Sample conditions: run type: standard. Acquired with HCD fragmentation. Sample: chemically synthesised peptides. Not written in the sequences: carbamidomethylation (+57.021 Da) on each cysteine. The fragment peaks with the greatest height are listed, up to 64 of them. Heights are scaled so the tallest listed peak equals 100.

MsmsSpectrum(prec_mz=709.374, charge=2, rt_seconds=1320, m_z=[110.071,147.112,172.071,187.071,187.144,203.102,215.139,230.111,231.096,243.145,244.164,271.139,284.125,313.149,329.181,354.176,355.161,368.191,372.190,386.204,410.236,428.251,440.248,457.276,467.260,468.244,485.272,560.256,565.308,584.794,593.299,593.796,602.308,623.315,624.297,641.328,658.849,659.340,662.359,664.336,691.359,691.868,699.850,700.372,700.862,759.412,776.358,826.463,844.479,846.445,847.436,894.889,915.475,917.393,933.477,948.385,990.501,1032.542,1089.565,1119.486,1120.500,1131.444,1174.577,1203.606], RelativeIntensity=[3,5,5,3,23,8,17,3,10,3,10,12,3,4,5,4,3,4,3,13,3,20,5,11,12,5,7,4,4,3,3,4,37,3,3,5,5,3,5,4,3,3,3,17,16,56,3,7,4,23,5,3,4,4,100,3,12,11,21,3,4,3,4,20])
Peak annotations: y1 +K at 147.112, y2 +P at 244.164, y4 +PS at 428.251, y5 +H at 565.308, y6 +P at 662.359, y7 +P at 759.412, y8 +S at 846.445, y9 +S at 933.477, y10 +V at 1032.542, y11 +G at 1089.565, y12 +N at 1203.606, y12++ at 602.308, y13++ +L at 658.849, b2 +TL at 215.139, b3 +N at 329.181, b4 +G at 386.204, b5 +V at 485.272, b7 +SS at 659.340, b10 +PPH at 990.501, b12 +PS at 1174.577, y4-H2O at 410.236, y12-H2O++ at 593.299, y12-NH3++ at 593.796, b4-H2O at 368.191, b5-H2O at 467.260, b5-NH3 at 468.244, b7-H2O at 641.328, a2 at 187.144, a5 at 457.276, p-H2O++ at 700.372, p-NH3++ at 700.862, int. NG at 172.071, int. NGV at 271.139, Imm-H at 110.071
Candidate peptides:
1. TLNGVSSPPHPSPK | 0.99
Modified residues: none
Molecular formula: C62H100N18O20
Calculated mass: 1416.7361 Da
Cleavages seen: 12 of 13
Residues whose order the peaks leave open: P11-S12